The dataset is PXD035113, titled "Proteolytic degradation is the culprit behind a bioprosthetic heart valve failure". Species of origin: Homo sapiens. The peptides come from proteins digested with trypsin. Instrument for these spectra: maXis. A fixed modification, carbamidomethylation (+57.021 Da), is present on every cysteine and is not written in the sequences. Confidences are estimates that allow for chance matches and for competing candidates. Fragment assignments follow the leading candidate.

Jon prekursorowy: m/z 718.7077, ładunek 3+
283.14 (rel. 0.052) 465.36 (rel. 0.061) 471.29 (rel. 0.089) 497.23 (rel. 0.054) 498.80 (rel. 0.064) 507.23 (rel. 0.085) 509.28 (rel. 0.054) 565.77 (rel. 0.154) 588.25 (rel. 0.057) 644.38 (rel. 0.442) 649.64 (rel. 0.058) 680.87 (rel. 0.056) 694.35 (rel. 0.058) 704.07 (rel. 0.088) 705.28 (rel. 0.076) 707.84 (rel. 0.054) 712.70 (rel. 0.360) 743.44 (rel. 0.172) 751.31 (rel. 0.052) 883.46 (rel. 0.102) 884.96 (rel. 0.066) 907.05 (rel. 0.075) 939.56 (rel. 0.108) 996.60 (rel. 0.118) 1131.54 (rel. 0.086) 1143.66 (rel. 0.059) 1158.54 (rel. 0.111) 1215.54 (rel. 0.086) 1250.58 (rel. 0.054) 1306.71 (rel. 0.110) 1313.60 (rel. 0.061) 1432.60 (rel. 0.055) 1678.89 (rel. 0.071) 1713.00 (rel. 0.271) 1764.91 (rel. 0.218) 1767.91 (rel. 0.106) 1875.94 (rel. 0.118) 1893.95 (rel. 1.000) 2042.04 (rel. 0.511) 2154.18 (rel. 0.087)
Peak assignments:
| m/z | ion |
|---|---|
| 644.38 | y5 |
| 743.44 | y6 +V |
| 939.56 | y8 +PV |
| 996.60 | y9 +G |
| 498.80 | y9^2 |
| 1143.66 | y10 +F |
| 1306.71 | y11 +Y |
| 1764.91 | y15 |
| 1893.95 | y16 +E |
| 1158.54 | b9 |
| 1215.54 | b10 +G |
| 1875.94 | y16-H2O |
| 497.23 | b8-H2O^2 |
| 712.70 | parent-H2O^3 |
Likeliest peptide: LFESSFHYFGPVVPLTWK [0.90]
PTMs: none
Molecular formula: C108H148N22O25
Intensity explained: 54%
Protein: Galactosylceramide sulfotransferase (GAL3ST1, Q99999)
Species: Homo sapiens
Precursor neutral mass: 2153.101 Da
Order not shown by the fragments: L1-F2, S4-H7, P11-V12, P14-K18